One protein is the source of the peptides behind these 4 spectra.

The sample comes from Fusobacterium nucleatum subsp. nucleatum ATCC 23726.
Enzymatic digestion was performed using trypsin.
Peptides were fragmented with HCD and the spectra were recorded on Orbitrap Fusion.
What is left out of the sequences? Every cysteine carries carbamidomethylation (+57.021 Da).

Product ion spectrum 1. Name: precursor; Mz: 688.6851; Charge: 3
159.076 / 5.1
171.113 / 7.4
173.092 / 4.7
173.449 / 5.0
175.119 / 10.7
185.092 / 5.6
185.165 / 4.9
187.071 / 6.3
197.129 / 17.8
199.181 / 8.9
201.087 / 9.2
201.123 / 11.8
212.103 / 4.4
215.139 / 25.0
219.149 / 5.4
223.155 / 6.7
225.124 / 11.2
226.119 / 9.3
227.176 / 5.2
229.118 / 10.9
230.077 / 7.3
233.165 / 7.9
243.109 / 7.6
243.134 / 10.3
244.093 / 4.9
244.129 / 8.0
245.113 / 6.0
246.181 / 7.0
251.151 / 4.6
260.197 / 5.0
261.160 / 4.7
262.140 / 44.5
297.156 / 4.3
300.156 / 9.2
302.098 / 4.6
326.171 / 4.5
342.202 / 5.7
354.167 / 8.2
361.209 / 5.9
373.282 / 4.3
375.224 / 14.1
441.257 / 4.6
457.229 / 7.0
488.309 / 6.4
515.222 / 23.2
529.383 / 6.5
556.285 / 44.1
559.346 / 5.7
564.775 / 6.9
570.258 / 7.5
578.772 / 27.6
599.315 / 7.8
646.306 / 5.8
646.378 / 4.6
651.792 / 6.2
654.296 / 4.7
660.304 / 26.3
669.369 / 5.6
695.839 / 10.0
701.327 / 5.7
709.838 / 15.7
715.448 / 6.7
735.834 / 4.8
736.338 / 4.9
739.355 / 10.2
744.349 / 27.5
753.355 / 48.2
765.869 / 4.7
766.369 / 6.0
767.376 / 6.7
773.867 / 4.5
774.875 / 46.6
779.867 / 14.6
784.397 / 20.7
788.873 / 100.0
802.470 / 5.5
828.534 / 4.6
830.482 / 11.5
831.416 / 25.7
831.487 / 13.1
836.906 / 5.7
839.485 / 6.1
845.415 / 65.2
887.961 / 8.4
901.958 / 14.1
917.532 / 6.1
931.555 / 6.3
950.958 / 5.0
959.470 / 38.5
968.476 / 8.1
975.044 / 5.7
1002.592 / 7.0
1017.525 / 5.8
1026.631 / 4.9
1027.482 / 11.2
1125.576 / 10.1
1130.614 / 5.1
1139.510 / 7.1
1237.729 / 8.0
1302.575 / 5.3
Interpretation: RENDRIENEYVSALLDK [0.99]
Peak labels: 159.076 SA internal; 199.181 LL-CO internal; 201.123 LD-CO internal; 215.139 IE-CO internal; 225.124 IE-H2O internal; 227.176 LL internal; 229.118 LD internal; 230.077 ND internal; 243.134 IE internal; 244.093 EN internal; 244.129 y(2)-H2O; 245.113 y(2)-NH3; 262.140 y(2); 342.202 LLD internal; 375.224 y(3); 457.229 b(7)++; 488.309 y(4); 515.222 b(4); 559.346 y(5); 570.258 b(9)-NH3++; 578.772 b(9)++; 646.378 y(6); 651.792 b(10)-NH3++; 654.296 b(5)-NH3; 660.304 b(10)++; 701.327 b(11)-NH3++; 709.838 b(11)++; 744.349 b(12)-H2O++; 753.355 b(12)++; 767.376 b(6)-NH3; 779.867 b(13)-H2O++; 788.873 b(13)++; 836.906 b(14)-NH3++; 845.415 b(14)++; 901.958 b(15)++; 950.958 b(16)-NH3++; 959.470 b(16)++; 1139.510 b(9)-NH3; 1302.575 b(10)-NH3

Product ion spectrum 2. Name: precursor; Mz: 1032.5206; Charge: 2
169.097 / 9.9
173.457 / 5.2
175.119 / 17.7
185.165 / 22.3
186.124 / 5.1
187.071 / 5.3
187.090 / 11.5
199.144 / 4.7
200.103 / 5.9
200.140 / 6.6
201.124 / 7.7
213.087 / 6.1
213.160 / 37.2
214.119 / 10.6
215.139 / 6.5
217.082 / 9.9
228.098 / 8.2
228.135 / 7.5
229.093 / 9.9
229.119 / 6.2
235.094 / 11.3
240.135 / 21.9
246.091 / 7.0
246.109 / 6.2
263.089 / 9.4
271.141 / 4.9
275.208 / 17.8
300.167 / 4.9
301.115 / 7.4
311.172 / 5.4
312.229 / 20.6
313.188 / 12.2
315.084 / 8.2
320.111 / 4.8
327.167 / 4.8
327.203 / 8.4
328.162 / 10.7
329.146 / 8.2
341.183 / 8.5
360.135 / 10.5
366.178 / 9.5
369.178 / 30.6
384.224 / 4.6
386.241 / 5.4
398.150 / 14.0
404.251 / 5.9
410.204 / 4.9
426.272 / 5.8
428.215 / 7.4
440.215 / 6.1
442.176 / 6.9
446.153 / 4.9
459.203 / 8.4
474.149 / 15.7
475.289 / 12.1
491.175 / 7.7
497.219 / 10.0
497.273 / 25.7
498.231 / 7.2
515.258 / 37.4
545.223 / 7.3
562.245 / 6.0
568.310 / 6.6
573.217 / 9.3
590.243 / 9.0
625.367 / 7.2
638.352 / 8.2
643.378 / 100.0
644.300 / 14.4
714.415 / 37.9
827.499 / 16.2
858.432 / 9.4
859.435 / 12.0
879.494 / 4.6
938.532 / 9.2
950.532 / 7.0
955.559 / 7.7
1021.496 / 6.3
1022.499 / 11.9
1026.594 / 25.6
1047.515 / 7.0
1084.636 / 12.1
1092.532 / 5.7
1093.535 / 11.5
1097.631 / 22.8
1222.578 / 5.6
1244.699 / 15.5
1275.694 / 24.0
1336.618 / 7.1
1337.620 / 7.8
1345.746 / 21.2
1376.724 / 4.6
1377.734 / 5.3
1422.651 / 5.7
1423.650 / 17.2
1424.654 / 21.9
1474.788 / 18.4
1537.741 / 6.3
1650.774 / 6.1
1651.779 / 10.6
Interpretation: MMGGNVETFAAQLAPAAEKK [0.99]
Peak labels: 229.093 GGN internal; 235.094 a(2); 240.135 APA internal; 246.091 MGG internal; 263.089 b(2); 271.141 GNV internal; 275.208 y(2); 311.172 APAA internal; 313.188 AQL internal; 320.111 b(3); 328.162 GGNV internal; 360.135 MGGN internal; 369.178 PAAE internal; 384.224 AAQL internal; 386.241 y(3)-H2O; 404.251 y(3); 474.149 b(5)-NH3; 475.289 y(4); 491.175 b(5); 497.273 PAAEK internal; 562.245 a(6); 573.217 b(6)-NH3; 590.243 b(6); 625.367 y(6)-H2O; 643.378 y(6); 714.415 y(7); 827.499 y(8); 938.532 y(9)-NH3; 955.559 y(9); 1026.594 y(10); 1097.631 y(11); 1244.699 y(12); 1345.746 y(13); 1474.788 y(14)

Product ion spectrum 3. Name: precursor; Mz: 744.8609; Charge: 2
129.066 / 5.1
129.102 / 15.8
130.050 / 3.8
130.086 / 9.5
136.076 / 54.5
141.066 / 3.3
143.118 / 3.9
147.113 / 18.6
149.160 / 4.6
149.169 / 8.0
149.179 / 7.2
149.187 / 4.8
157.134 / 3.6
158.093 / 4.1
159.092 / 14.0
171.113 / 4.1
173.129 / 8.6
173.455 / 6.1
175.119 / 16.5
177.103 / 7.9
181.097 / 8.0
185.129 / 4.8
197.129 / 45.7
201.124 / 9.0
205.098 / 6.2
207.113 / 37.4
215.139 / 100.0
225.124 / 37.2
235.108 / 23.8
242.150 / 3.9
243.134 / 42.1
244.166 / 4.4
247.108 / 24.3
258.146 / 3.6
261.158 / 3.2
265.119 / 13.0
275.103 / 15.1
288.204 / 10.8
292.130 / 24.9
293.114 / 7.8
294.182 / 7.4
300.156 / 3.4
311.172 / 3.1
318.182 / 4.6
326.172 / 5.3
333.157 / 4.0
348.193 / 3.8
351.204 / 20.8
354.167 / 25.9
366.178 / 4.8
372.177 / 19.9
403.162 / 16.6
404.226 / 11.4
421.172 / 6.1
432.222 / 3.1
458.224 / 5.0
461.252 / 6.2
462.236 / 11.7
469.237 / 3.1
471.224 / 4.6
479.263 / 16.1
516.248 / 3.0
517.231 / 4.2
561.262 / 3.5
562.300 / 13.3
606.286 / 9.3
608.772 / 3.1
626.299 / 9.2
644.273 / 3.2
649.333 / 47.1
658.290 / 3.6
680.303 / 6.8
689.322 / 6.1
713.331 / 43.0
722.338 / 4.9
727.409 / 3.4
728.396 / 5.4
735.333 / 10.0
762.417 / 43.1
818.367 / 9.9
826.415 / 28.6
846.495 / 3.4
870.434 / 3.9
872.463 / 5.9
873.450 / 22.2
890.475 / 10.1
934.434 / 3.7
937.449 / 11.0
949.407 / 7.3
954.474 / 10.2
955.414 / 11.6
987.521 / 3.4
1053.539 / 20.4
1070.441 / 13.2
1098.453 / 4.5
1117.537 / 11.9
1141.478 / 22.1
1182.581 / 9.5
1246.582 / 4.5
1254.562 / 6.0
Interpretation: ELEYQLSM[Oxidation]QGFK [0.90]
Peak labels: 129.102 y(1)-H2O; 130.086 y(1)-NH3; 136.076 imm. Y; 147.113 y(1); 215.139 a(2); 225.124 b(2)-H2O; 243.134 b(2); 294.182 y(2); 333.157 QGF internal; 351.204 y(3); 354.167 b(3)-H2O; 372.177 b(3); 403.162 EYQ-H2O internal; 421.172 EYQ internal; 461.252 y(4)-H2O; 462.236 y(4)-NH3; 479.263 y(4); 517.231 b(4)-H2O; 562.300 y(5)-CH4SO; 626.299 y(5); 649.333 y(6)-CH4SO; 713.331 y(6); 762.417 y(7)-CH4SO; 826.415 y(7); 890.475 y(8)-CH4SO; 937.449 y(8)-NH3; 954.474 y(8); 1053.539 y(9)-CH4SO; 1117.537 y(9); 1182.581 y(10)-CH4SO; 1246.582 y(10)

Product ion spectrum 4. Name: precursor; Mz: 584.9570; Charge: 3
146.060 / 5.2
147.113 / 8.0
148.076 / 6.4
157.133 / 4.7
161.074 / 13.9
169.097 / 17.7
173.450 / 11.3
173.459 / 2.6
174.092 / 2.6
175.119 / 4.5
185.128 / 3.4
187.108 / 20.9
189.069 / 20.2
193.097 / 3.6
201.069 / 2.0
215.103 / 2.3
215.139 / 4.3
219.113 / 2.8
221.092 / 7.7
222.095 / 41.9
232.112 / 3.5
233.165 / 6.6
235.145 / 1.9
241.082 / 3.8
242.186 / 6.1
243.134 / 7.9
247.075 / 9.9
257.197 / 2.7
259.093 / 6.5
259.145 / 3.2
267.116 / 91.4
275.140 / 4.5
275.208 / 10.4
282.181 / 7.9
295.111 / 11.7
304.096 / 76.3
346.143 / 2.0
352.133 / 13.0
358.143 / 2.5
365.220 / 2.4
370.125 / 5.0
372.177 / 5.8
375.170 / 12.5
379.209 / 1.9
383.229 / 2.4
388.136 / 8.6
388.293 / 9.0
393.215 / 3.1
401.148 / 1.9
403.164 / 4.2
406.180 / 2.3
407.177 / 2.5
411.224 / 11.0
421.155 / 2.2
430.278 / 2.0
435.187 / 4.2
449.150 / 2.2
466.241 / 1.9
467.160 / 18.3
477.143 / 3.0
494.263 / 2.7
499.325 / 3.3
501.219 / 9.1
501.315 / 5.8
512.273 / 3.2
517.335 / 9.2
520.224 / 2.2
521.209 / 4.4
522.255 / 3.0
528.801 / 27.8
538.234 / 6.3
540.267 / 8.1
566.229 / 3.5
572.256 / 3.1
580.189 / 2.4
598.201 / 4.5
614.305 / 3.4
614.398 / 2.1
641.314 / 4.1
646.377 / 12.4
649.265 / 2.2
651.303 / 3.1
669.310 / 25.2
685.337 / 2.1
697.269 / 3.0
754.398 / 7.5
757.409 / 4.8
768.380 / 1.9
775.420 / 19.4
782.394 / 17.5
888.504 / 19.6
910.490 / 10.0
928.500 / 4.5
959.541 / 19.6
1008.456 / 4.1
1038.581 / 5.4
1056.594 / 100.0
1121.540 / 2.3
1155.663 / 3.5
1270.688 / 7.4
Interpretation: MYGMDVPALEEELKK [0.99]
Peak labels: 147.113 y(1); 157.133 AL-CO internal; 161.074 GM-CO internal; 169.097 PA internal; 185.128 AL internal; 187.108 DV-CO internal; 189.069 GM internal; 193.097 YG-CO internal; 215.103 DV internal; 215.139 LE-CO internal; 221.092 YG internal; 241.082 EE-H2O internal; 242.186 LK internal; 243.134 LE internal; 247.075 MD internal; 257.197 y(2)-H2O; 259.093 EE internal; 267.116 a(2); 275.208 y(2); 282.181 PAL internal; 295.111 b(2); 304.096 GMD internal; 346.143 MDV internal; 352.133 b(3); 370.125 EEE-H2O internal; 372.177 LEE internal; 379.209 y(6)-H2O++; 388.136 EEE internal; 388.293 y(3); 403.164 GMDV internal; 411.224 PALE internal; 467.160 YGMD internal; 499.325 y(4)-H2O; 501.219 LEEE internal; 517.335 y(4); 528.801 y(9)++; 540.267 PALEE internal; 580.189 b(5)-H2O; 598.201 b(5); 646.377 y(5); 669.310 PALEEE internal; 697.269 b(6); 757.409 y(6)-H2O; 775.420 y(6); 888.504 y(7); 959.541 y(8); 1038.581 y(9)-H2O; 1056.594 y(9); 1155.663 y(10); 1270.688 y(11)

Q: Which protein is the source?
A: Trigger factor (tig, Q8R5Z2).

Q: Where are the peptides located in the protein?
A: RENDRIENEYVSALLDK (276-292), ELEYQLSMQGFK (316-327), MMGGNVETFAAQLAPAAEKK (334-353), MYGMDVPALEEELKK (386-400).

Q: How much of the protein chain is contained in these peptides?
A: 15% of the sequence (64 out of 429 residues).